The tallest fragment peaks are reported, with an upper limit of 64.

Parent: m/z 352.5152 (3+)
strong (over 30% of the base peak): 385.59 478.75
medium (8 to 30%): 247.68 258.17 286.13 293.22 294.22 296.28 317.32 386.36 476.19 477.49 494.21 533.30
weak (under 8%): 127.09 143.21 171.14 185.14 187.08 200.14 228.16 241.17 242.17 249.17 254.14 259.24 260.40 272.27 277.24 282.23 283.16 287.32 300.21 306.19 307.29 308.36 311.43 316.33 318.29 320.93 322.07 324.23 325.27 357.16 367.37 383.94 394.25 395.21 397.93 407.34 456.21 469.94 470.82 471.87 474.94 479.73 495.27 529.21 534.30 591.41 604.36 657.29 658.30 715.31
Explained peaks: 185.14: y1 +R(+10.01), 242.17: y2 +G, 357.16: y3 +D, 494.21: y4 +H, 247.68: y4^2, 657.29: y5 +Y, 385.59: y6^2 +L, 478.75: y7^2 +W, 286.13: b2 +VW, 476.19: y4-H2O, 258.17: a2, 495.27: y4 M+1
Match: VWLYHDGR(+10.01) - 99%
PTMs: a heavy SILAC label on R8 | Elemental formula: C43[13C]6H68N10[15N]4O12 | Theoretical neutral mass: 1054.5224 Da | Precursor error: +1.3 ppm | Backbone bonds with an ion: 7 of 7 | From protein: Carnitine O-palmitoyltransferase 1, liver isoform (CPT1A, P50416) | Measured neutral mass: 1054.524 Da | Order not shown by the fragments: none

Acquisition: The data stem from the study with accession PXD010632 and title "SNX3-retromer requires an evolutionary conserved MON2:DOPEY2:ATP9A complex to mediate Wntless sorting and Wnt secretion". The specimen is from Homo sapiens. Sample details: strain: RPE-1; material: cell lysate; extract: GFP nanotrap immunoprecipitation; silac channels: GFP (light), GFP-SNX3 (medium), GFP-SNX12 (heavy). The proteins had been digested by trypsin. These are CID spectra acquired on LTQ Orbitrap Velos. Fragment m/z values are accurate only to about 0.5.